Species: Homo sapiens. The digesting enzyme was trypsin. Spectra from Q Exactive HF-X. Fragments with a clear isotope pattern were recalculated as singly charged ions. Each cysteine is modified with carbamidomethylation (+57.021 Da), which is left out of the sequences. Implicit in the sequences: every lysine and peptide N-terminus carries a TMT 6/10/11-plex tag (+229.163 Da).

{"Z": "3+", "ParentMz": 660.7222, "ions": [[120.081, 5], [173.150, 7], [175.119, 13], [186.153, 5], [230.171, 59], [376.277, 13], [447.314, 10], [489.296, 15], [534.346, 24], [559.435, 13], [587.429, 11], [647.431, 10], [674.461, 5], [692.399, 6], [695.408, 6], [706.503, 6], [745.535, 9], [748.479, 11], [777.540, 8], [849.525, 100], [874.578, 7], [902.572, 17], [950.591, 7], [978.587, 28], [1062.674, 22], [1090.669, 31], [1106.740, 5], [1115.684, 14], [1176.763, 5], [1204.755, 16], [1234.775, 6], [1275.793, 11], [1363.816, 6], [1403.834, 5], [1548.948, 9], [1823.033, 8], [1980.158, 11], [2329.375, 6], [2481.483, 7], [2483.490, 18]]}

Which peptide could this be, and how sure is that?
* KSVEVNFTESLLR, 0.99

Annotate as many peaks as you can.
imm F (120.08); y1+ (175.12); tag ion (230.17); a1+ (559.44); b1+ (587.43); b2+ (674.46); a3+ (745.54); a4+ (874.58); b4+ (902.57); b6+ (1115.68); p+ (1980.16)